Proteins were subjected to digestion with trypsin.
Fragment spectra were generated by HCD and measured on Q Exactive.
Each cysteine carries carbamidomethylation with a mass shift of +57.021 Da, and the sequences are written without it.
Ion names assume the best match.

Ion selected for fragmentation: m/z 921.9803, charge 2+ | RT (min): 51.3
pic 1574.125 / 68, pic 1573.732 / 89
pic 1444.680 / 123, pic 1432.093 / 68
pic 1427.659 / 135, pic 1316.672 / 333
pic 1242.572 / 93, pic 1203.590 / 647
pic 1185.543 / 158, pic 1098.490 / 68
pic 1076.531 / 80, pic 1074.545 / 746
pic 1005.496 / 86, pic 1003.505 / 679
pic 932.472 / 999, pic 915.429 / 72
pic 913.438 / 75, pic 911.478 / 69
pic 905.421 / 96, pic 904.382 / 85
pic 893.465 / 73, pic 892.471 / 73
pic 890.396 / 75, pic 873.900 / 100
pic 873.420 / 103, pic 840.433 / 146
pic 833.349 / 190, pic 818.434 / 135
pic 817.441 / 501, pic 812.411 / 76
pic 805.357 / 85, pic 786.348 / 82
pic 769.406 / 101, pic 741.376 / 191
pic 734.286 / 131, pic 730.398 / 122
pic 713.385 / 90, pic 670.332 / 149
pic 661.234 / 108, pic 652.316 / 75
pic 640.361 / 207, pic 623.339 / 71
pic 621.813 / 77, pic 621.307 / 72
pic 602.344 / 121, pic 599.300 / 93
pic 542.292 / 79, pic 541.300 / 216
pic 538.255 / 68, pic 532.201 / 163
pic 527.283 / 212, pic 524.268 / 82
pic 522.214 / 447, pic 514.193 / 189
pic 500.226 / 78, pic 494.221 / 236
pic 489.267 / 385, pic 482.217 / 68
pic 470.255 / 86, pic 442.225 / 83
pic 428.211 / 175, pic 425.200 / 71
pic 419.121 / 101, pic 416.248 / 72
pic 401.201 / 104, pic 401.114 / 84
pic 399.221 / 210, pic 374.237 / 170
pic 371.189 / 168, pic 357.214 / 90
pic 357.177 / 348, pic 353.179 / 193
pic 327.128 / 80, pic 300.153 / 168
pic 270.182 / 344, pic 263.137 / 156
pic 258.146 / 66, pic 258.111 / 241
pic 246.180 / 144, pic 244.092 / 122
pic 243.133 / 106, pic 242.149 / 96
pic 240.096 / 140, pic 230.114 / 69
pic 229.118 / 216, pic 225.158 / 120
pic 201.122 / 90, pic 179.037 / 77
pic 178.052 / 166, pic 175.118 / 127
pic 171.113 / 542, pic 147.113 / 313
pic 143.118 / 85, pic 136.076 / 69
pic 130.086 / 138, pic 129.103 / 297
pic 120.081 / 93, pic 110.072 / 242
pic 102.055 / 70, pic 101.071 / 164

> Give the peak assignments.
101.071: immonium Q; 102.055: immonium E; 129.103: y1-H2O; 130.086: y1-NH3; 143.118: a2; 147.113: y1; 171.113: b2; 201.122: internal VE-CO; 229.118: internal VE; 242.149: internal QL; 243.133: internal LE; 244.092: internal DQ; 246.180: y2; 270.182: b3; 300.153: internal AVE; 357.177: internal VEQ; 357.214: y3-NH3; 374.237: y3; 399.221: b4; 428.211: internal AVEQ; 489.267: y4; 527.283: b5; 602.344: y5; 623.339: b6-NH3; 640.361: b6; 713.385: y6-NH3; 730.398: y6; 769.406: b7; 817.441: y7; 840.433: b8; 893.465: b9-H2O; 911.478: b9; 915.429: y8-NH3; 932.472: y8; 1003.505: y9; 1074.545: y10; 1203.590: y11; 1316.672: y12

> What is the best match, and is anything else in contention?
VAVEQLEAAN(+0.98)SQIDQVK [95%]